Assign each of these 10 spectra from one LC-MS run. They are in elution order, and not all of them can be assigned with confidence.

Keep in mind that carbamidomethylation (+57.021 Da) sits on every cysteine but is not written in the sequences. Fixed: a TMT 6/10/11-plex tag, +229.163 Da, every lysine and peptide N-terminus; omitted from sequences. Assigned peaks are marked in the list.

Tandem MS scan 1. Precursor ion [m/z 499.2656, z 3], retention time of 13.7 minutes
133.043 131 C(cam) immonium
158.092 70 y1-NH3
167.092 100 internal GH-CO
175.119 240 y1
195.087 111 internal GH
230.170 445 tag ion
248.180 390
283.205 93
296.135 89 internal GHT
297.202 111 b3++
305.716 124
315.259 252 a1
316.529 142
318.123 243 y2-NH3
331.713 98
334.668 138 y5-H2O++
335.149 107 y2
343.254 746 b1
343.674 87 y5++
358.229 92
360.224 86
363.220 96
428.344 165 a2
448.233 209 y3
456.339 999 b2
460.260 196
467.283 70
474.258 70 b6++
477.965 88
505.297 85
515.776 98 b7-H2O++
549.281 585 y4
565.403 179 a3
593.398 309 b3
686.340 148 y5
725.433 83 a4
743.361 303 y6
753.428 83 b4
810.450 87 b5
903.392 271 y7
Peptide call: LLHCGHTICR [confident, 99%]
Measured neutral mass: 1494.775 Da

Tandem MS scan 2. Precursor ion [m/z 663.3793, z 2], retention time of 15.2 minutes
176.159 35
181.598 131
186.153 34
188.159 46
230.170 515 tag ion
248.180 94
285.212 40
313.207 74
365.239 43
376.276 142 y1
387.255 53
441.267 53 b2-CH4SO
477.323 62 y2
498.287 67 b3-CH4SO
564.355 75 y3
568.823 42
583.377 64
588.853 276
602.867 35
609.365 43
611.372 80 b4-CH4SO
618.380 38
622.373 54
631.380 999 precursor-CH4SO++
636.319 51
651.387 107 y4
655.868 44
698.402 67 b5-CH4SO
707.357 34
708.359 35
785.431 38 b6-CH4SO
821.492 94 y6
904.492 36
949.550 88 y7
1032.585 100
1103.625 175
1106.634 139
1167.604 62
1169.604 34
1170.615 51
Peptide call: M(ox)QGLSSTK [probable, 90%]
Measured neutral mass: 1324.744 Da

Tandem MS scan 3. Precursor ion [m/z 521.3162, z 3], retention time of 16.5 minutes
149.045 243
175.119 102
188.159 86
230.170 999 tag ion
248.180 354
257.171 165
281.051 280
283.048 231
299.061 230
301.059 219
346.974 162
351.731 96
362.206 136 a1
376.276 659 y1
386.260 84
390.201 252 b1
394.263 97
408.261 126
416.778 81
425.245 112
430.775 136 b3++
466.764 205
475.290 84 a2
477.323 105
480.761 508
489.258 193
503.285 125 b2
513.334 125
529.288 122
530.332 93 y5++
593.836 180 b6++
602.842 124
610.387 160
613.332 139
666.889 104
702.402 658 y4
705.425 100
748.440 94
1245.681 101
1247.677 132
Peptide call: CIKPNDK [probable, 95%]
Measured neutral mass: 1560.927 Da

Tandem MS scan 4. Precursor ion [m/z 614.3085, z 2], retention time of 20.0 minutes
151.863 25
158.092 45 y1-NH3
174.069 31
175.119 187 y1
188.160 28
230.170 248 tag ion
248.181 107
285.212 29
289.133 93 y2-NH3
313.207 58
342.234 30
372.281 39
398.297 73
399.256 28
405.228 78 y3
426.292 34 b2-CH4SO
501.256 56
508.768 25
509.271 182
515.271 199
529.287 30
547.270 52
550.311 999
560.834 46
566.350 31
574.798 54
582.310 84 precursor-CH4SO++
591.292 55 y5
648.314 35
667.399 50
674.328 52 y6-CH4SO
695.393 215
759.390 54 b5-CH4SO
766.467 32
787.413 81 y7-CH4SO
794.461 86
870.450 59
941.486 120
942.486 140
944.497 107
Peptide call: M(ox)LM(ox)GEVMR [probable, 90%]
Measured neutral mass: 1226.602 Da

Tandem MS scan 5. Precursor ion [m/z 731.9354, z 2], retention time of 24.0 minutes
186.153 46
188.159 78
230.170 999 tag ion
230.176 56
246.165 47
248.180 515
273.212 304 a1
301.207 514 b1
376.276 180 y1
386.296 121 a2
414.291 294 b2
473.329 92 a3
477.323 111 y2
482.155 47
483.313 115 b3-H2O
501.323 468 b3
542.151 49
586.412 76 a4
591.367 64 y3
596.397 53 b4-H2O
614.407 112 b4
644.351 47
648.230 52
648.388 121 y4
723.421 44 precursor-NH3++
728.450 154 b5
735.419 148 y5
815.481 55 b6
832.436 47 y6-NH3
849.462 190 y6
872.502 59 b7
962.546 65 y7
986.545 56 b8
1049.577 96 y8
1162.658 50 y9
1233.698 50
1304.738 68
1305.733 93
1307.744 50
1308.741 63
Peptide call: ALSINSGNTK [confident, 99%]
Measured neutral mass: 1461.856 Da

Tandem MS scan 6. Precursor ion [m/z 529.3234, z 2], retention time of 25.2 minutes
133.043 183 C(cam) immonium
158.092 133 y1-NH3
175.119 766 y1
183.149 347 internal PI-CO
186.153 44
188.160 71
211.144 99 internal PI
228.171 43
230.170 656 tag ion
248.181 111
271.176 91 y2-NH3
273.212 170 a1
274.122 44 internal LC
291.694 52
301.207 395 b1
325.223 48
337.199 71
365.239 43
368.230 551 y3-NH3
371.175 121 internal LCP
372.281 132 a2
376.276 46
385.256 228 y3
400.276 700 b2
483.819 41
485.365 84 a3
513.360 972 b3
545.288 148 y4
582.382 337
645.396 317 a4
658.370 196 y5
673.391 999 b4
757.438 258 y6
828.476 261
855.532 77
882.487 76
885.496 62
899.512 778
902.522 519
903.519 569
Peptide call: AVLCPIR [confident, 98%]
Measured neutral mass: 1056.632 Da

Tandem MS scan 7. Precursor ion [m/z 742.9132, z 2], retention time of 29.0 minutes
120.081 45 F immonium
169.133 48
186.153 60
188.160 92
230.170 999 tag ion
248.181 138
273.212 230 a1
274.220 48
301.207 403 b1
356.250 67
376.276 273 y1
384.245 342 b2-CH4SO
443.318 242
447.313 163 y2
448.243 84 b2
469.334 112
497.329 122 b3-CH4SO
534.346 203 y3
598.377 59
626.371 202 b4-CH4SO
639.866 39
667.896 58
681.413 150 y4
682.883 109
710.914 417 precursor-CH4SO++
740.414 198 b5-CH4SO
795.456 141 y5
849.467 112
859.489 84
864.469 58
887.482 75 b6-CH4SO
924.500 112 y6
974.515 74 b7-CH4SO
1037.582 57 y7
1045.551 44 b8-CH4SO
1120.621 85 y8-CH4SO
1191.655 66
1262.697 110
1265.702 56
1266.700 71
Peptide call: AM(ox)IENFSAK [confident, 99%]
Measured neutral mass: 1483.812 Da

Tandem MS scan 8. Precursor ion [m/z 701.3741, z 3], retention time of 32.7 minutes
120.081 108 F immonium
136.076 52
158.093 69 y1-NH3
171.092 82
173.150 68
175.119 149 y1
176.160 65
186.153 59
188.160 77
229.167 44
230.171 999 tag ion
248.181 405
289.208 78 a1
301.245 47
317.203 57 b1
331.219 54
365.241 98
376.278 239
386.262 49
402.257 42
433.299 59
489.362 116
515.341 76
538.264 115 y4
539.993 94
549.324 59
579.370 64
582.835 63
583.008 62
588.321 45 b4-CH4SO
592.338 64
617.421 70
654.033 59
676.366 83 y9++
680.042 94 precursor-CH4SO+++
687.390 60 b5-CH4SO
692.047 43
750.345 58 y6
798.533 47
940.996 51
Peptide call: SM(ox)STVIKMPDESFR [likely, 80%]; alternatively SMSTVIKM(ox)PDESFR [unlikely, 10%]
These differ only in where the modification sits.
Measured neutral mass: 2101.100 Da

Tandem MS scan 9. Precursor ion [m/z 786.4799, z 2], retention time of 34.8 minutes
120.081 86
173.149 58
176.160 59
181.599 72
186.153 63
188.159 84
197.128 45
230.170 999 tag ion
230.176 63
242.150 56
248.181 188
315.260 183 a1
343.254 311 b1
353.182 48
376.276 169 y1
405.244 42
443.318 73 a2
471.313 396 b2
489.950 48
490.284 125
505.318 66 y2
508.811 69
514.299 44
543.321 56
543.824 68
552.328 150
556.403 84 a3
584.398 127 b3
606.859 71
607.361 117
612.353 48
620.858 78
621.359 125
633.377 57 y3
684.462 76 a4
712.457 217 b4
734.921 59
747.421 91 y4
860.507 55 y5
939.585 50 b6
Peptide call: LQLQLNQEK [confident, 99%]
Measured neutral mass: 1570.945 Da

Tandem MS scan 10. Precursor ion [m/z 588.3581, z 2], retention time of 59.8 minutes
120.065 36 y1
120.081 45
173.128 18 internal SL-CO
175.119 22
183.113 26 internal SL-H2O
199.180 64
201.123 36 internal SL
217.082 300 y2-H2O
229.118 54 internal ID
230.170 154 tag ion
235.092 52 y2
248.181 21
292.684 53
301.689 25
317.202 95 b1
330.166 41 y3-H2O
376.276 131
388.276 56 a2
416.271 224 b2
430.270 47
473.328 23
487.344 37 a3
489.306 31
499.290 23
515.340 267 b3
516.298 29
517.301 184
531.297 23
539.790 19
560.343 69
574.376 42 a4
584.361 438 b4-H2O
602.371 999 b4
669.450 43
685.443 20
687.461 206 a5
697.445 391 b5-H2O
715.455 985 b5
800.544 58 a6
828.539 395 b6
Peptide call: SVVSLLIDT [confident, 99%]
Measured neutral mass: 1174.702 Da

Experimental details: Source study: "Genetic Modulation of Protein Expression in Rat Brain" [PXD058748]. The sample comes from Rattus norvegicus. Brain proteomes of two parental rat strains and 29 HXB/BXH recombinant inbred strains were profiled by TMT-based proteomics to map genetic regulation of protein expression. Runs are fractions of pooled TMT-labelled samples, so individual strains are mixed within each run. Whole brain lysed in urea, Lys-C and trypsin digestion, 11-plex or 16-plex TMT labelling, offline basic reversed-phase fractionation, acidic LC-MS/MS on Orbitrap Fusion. Experimental condition: material: whole brain. Cleaved with trypsin. The spectra come from Orbitrap Fusion, and fragmentation was by HCD.